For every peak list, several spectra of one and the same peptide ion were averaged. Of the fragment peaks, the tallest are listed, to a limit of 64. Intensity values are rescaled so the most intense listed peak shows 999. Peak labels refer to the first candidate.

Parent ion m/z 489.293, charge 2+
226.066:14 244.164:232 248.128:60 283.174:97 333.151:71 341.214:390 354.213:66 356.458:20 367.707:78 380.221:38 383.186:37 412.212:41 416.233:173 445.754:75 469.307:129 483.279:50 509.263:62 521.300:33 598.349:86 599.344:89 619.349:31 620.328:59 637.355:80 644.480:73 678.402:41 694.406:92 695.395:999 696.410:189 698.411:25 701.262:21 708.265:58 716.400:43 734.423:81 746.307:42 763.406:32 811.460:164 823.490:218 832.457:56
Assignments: 244.164 [y2 +PK] | 341.214 [y3 +P] | 469.307 [y4 +K] | 598.349 [y5 +E] | 695.395 [y6 +P] | 823.490 [y7 +K] | 283.174 [b3 +GPK] | 380.221 [b4 +P] | 509.263 [b5 +E] | 637.355 [b6 +K] | 734.423 [b7 +P] | 367.707 [b7(2+)] | 416.233 [b8(2+) +P] | 619.349 [b6-H2O] | 620.328 [b6-NH3] | 716.400 [b7-H2O] | 483.279 [KPEK internal]
Proposed sequence: GPKPEKPPK (prob. 99%)
PTMs: none
Formula: C45H76N12O12
Explained intensity: 69%
Bonds covered: 7 of 8

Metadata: The sample derives from Zea mays. Fragmentation technique: CID.